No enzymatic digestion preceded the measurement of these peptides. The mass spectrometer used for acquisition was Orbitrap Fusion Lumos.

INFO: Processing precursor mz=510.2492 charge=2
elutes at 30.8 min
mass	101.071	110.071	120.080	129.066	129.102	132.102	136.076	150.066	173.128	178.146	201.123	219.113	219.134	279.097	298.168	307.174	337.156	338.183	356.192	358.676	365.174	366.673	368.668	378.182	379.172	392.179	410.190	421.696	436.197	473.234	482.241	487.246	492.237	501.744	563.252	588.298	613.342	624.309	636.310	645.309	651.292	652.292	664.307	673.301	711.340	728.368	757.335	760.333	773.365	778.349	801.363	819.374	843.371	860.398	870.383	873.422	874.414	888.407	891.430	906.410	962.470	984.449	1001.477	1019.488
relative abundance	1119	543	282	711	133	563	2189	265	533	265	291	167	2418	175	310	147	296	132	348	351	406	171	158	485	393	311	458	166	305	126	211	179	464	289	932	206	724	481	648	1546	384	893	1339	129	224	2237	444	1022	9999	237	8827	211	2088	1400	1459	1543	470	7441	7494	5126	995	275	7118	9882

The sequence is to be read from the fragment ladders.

The neutral mass of the precursor (m/z 510.2492, 2+) is 1018.484 Da.

y series read C-terminus first; origin at water plus a proton (19.018):
y1 132.102: +113.084 = L/I
y2 219.134: +87.032 = S
y3 356.192: +137.058 = H
y5 613.342: +257.150 = a gap that could be E + K, or R + T
y6 728.368: +115.026 = D
y7 891.430: +163.062 = Y
y8 962.470: +71.040 = A
From the last y ion up to MH+: 57.02 = G

From the N-terminus, the b series, with one proton (1.007) as its origin:
b 129.066: +128.059 = a gap that could be Q, or A + G
b 563.252: +434.186 = a gap, left open
b 664.307: +101.055 = T
b 801.363: +137.056 = H
Between the last b ion and the whole peptide (MH+ - H2O): 200.12 = a gap that could be L/I + S, or T + V

Between the cleavages of b 563.252 and y 613.342, by the precursor mass: 156.10 = R

The spectrum is assigned to GAYDRTHSL, calculated mass 1018.483 Da. Note that the steps do not separate L from I.

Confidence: high
Matched peaks:
m/z 101.071: a_2
m/z 110.071: H immonium
m/z 129.066: b_2
m/z 132.102: y_1
m/z 136.076: Y immonium
m/z 201.123: y_2-H2O
m/z 219.134: y_2
m/z 279.097: internal YD
m/z 298.168: y_5-H2O(2+)
m/z 307.174: y_5(2+)
m/z 338.183: y_3-H2O
m/z 356.192: y_3
m/z 392.179: b_7-H2O(2+)
m/z 563.252: b_5
m/z 613.342: y_5
m/z 636.310: a_6
m/z 664.307: b_6
m/z 711.340: y_6-NH3
m/z 728.368: y_6
m/z 773.365: a_7
m/z 801.363: b_7
m/z 870.383: b_8-H2O
m/z 873.422: y_7-H2O
m/z 891.430: y_7
m/z 962.470: y_8
m/z 1019.488: prec